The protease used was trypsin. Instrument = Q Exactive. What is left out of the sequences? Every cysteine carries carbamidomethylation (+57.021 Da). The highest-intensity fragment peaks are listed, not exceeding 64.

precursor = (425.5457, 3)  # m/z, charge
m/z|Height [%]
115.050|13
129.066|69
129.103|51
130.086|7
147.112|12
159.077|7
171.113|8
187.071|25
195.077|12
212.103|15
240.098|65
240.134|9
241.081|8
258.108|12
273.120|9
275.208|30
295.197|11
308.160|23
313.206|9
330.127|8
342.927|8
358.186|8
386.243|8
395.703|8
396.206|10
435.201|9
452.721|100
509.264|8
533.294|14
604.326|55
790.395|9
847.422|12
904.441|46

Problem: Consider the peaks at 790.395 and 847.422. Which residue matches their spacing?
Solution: That is a gap of 57.027, so it matches glycine (G) (residue mass 57.021).

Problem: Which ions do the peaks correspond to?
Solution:
147.112 y1 +K
275.208 y2 +K
533.294 y4 +EE
604.326 y5 +A
790.395 y7 +GE
395.703 y7 2+
847.422 y8 +G
904.441 y9 +G
452.721 y9 2+
509.264 y10 2+ +I
258.108 b2 +EQ
129.103 y1-H2O
130.086 y1-NH3
386.243 y3-H2O
358.186 y6-H2O 2+
240.098 b2-H2O
241.081 b2-NH3
115.050 int. GG
159.077 int. GE-CO
171.113 int. IG
187.071 int. GE

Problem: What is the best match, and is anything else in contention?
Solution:
  EQIGGGEAEEKK (prob. 0.99)

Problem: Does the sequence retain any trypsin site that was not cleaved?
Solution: Count: 1. Location: after K11.

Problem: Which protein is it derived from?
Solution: Aminoacyl tRNA synthetase complex interacting multifunctional protein 1 (AIMP1, A0A8C0TB88), residues 120 to 131.

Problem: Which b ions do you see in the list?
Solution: b2.

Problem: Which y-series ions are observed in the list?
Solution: y1, y2, y4, y5, y7, y8, y9 and y10.